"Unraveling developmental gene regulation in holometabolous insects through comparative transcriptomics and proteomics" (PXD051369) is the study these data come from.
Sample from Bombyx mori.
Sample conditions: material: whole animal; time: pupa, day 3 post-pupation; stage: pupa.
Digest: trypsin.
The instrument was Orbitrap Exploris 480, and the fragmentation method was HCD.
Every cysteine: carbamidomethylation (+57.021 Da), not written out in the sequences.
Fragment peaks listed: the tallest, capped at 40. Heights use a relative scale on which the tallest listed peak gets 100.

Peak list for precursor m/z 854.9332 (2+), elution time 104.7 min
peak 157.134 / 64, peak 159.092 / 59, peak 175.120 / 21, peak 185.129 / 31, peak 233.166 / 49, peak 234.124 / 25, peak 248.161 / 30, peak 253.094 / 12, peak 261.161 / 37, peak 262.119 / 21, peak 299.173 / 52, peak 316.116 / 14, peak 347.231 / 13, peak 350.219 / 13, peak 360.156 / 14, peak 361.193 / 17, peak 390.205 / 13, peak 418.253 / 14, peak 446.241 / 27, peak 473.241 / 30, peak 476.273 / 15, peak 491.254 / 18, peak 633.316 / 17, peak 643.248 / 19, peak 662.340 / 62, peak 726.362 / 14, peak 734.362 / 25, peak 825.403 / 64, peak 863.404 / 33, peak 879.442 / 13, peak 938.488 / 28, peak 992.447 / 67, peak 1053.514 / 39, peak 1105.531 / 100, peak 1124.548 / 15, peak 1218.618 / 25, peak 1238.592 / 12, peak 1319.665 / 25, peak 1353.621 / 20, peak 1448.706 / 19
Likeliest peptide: LFETIIEETGTNWR - 0.99
PTMs: none
Calculated monoisotopic mass: 1707.8468 Da
Mass error: +3.0 ppm
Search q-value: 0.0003
Taxon: Bombyx mori
Observed mass: 1707.852 Da
Ions assigned: 175.120 -> y(1); 633.316 -> y(5); 734.362 -> y(6); 863.404 -> y(7); 992.447 -> y(8); 1105.531 -> y(9); 1218.618 -> y(10); 1319.665 -> y(11); 1448.706 -> y(12); 261.161 -> b(2); 390.205 -> b(3); 491.254 -> b(4); 473.241 -> b(4)-H2O; 233.166 -> a(2); 159.092 -> immonium W